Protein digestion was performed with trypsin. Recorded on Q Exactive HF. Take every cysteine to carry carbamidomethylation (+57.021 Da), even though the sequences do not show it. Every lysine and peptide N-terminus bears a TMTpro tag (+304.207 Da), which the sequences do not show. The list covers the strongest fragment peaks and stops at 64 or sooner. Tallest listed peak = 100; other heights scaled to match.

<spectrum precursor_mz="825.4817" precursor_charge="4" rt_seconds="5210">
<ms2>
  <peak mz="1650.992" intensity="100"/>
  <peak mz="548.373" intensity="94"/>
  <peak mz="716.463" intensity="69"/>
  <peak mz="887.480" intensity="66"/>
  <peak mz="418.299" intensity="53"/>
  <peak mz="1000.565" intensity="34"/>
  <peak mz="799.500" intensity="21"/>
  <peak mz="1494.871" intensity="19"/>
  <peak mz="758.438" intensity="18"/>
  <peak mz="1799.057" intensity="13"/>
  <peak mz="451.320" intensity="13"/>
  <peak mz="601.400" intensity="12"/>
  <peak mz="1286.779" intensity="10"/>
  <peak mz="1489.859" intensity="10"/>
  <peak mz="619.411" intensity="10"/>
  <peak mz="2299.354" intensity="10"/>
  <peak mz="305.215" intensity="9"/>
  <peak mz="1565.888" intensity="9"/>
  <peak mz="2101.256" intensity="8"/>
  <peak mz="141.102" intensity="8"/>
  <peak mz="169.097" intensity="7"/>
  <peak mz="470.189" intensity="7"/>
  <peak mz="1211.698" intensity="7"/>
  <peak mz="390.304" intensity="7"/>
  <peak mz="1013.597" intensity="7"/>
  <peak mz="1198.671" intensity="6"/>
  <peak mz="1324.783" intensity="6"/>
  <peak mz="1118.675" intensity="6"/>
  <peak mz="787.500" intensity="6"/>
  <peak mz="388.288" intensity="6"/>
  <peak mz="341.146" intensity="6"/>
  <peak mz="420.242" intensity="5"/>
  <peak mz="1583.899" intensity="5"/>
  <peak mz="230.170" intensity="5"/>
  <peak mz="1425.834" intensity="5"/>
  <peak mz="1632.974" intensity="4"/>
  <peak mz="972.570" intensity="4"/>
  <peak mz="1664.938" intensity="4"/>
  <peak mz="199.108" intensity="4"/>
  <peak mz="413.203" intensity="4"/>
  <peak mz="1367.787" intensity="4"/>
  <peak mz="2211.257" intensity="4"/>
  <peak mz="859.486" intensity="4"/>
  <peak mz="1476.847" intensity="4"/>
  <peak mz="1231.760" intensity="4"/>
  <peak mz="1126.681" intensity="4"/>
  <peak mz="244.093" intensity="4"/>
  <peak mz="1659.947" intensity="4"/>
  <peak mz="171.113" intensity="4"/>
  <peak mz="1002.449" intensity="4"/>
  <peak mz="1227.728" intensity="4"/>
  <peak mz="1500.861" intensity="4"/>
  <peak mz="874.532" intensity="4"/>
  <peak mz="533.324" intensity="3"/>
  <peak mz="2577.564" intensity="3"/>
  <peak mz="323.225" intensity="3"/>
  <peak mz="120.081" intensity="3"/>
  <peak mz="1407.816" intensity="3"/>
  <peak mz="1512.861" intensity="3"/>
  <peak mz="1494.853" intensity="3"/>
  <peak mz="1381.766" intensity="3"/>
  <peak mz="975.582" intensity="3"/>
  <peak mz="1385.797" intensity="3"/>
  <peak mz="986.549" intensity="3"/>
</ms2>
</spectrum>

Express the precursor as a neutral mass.
The neutral mass is 3297.898 Da, from (m/z − 1.00728) × 4.

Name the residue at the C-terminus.
Lysine, written K.

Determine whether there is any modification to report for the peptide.
Nope.

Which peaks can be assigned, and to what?
451.32 -> y1 +K, 548.37 -> y2 +P, 619.41 -> y3 +A, 716.46 -> y4 +P, 787.50 -> y5 +A, 874.53 -> y6 +S, 975.58 -> y7 +T, 1500.86 -> y12, 2101.26 -> y15 +PAK, 2299.35 -> y17 +PT, 418.30 -> b1 +I, 758.44 -> b4 +PEN, 887.48 -> b5 +E, 1000.57 -> b6 +I, 1198.67 -> b8 +PT, 1799.06 -> b11 +PAK, 2211.26 -> b15, 601.40 -> y3-H2O, 1385.80 -> y11-H2O, 390.30 -> a1, 859.49 -> a5, 972.57 -> a6, 141.10 -> int. PA-CO, 169.10 -> int. PA, 171.11 -> int. PT-CO, 199.11 -> int. PT, 244.09 -> int. EN, 341.15 -> int. PEN, 413.20 -> int. PVTD, 470.19 -> int. PENE, 799.50 -> int. PTPAK, 305.22 -> intact tag

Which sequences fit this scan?
IPENEIPTPAKPVTDLTSAPAPK
ID confidence: 99%

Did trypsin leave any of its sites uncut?
It has none.

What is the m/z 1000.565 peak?
Assignment for m/z 1000.565: b6, i.e. the first 6 residues (IPENEI), charge 1+.